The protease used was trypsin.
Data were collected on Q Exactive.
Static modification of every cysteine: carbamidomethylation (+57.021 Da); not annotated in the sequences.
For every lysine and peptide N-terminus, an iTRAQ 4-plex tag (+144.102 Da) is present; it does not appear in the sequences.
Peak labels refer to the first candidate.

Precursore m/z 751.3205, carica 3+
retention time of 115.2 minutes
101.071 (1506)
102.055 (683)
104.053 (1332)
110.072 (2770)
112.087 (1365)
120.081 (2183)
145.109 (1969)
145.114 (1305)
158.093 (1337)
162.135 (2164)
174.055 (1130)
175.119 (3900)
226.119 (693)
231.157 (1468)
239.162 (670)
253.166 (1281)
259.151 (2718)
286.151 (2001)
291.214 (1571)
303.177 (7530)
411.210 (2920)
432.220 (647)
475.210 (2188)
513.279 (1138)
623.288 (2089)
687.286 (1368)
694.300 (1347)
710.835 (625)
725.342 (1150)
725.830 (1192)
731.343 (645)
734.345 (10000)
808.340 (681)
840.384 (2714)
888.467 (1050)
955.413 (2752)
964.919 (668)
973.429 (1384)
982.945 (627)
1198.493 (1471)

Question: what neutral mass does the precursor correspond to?
That works out to 2250.940 Da: (m/z − 1.00728) × 3.

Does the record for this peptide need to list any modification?
Yes, it carries oxidation on M2 and phosphorylation on S3.

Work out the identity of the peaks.
m/z 734.345: y11(2+)
m/z 303.177: y2
m/z 175.119: y1
m/z 955.413: y7
m/z 259.151: b1
m/z 840.384: y13(2+)
m/z 475.210: b3-H3PO4
m/z 120.081: imm. F
m/z 286.151: y2-NH3
m/z 145.109: cleaved tag
m/z 101.071: imm. Q
m/z 1198.493: y9
m/z 231.157: a1
m/z 687.286: b5-H3PO4
m/z 112.087: imm. R-NH3
m/z 694.300: y5
m/z 158.093: y1-NH3
m/z 104.053: imm. M
m/z 725.830: y11-NH3(2+)
m/z 725.342: y11-H2O(2+)
m/z 513.279: int DLRQ
m/z 102.055: imm. E
m/z 808.340: y6
m/z 432.220: y3

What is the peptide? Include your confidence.
NM[Oxidation]S[Phospho]PDLRQDFNMMEQR, very strong, 99%

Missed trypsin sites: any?
Total missed: 1 (after R7).

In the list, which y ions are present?
y1, y2, y3, y5, y6, y7, y9, y11 and y13.

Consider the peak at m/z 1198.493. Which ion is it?
The peak at m/z 1198.493 comes from y9, that is, the last 9 residues (QDFNMMEQR), charge 1+.